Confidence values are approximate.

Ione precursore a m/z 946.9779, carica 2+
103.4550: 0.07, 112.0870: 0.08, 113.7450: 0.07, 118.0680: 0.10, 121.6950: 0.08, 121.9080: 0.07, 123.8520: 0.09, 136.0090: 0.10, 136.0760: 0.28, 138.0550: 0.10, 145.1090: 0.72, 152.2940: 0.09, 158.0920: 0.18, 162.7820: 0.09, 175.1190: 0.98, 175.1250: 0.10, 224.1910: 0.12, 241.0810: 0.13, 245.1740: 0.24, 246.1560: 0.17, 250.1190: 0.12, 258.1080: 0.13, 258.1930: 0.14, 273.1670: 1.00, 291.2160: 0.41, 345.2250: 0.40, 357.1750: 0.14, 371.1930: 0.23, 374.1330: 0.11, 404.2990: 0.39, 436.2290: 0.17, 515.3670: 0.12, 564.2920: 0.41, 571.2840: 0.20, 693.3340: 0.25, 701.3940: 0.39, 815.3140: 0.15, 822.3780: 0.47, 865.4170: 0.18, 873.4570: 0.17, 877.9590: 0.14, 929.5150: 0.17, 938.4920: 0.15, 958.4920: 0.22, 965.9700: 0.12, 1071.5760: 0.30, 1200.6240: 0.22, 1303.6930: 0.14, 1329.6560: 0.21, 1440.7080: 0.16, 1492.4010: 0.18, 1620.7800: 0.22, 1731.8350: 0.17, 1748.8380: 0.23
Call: [iTRAQ4plex]-QYQEEIQELNEVAR
Match probability: 99%
Modifications: an iTRAQ 4-plex tag on the N-terminus | Elemental formula: C78[13C]3H129N22[15N]O29 | Precursor error: +0.8 ppm | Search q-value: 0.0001 | Protein: FGFR1 oncogene partner 2 homolog (Fgfr1op2, Q9CRA9) | Taxon: Mus musculus | Measured neutral mass: 1891.941 Da | Order not shown by the fragments: Q7-E8, L9-E11
Ions assigned:
b1: 273.1670
y1: 175.1190
intact tag: 145.1090
b5: 822.3780
b3: 564.2920
y3: 345.2250
y6: 701.3940
y9: 1071.5760
immonium Y: 136.0760
b4: 693.3340
a1: 245.1740
internal EIQ: 371.1930
y8: 958.4920
y10: 1200.6240
y13: 1620.7800
y11: 1329.6560
y5-NH3: 571.2840
y1-NH3: 158.0920
y2: 246.1560
b2: 436.2290
y12-NH3: 1440.7080
internal ELN: 357.1750
internal QE: 258.1080
immonium R-NH3: 112.0870

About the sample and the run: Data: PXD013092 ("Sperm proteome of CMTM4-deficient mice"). The sample was taken from Mus musculus. The sample: material: sperm; itraq mix: Cmtm4 knockout and wild type. Cleaved with trypsin. Acquisition was done on Q Exactive.